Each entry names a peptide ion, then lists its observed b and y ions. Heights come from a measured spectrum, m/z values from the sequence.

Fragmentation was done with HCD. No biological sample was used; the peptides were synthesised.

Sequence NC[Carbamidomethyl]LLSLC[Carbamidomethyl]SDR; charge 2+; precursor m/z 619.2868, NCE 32
737.325 | 999 y6+; 850.409 | 990 y7+;
275.081 | 790 b2+; 963.493 | 647 y8+;
388.165 | 510 b3+; 537.209 | 228 y4+;
650.293 | 228 y5+; 175.119 | 172 y1+;
377.178 | 71 y3+; 501.249 | 30 b4+;
290.146 | 16 y2+; 1123.523 | 10 y9+;
562.265 | 10 y9++; 588.281 | 10 b5+;
861.396 | 9 b7+

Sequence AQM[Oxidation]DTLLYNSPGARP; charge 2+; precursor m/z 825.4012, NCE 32
861.421 | 999 y8+; 974.505 | 858 y9+;
698.358 | 471 y7+; 1087.589 | 430 y10+;
497.283 | 425 y5+; 584.315 | 312 y6+;
1303.664 | 306 y12+; 200.103 | 264 b2+;
1188.637 | 243 y11+; 1450.699 | 133 y13+;
462.165 | 90 b4+; 347.138 | 89 b3+;
676.297 | 84 b6+; 563.213 | 83 b5+;
272.172 | 55 y2+; 400.230 | 54 y4+;
789.381 | 47 b7+; 343.209 | 19 y3+;
116.071 | 16 y1+; 1153.519 | 12 b10+

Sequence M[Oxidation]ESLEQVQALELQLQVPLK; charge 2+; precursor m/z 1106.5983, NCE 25
357.250 | 999 y3+; 1379.826 | 902 y12+;
1251.767 | 498 y11+; 1067.646 | 424 y9+;
833.371 | 392 b7+; 456.318 | 383 y4+;
1180.730 | 321 y10+; 1478.894 | 318 y13+;
938.603 | 303 y8+; 606.244 | 278 b5+;
697.461 | 258 y6+; 734.303 | 238 b6+;
1735.995 | 221 y15+; 277.085 | 206 b2+;
825.519 | 201 y7+; 1606.953 | 200 y14+;
584.377 | 188 y5+; 1032.467 | 162 b9+;
961.430 | 160 b8+; 364.117 | 143 b3+;
1274.593 | 128 b11+; 1855.947 | 124 b16+

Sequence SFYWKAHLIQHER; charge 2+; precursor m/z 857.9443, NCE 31
1003.543 | 999 y8+; 932.506 | 793 y7+;
659.362 | 429 y10++; 398.171 | 390 b3+;
1131.638 | 387 y9+; 740.894 | 382 y11++;
795.447 | 348 y6+; 682.363 | 323 y5+;
235.108 | 320 b2+; 566.323 | 295 y9++;
175.119 | 290 y1+; 569.279 | 230 y4+;
783.382 | 226 b6+; 1317.717 | 190 y10+;
441.220 | 169 y3+; 814.428 | 157 y12++;
584.250 | 110 b4+

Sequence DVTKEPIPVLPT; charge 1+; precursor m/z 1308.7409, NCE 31
573.288 | 999 b5+; 783.425 | 916 b7+;
1092.630 | 577 b10+; 526.324 | 460 y5+;
670.341 | 384 b6+; 979.546 | 317 b9+;
217.118 | 229 y2+; 444.245 | 193 b4+;
736.460 | 189 y7+; 330.202 | 154 y3+;
316.150 | 123 b3+; 215.103 | 75 b2+;
993.598 | 72 y9+; 880.477 | 68 b8+;
865.503 | 43 y8+; 1094.646 | 34 y10+;
1189.683 | 30 b11+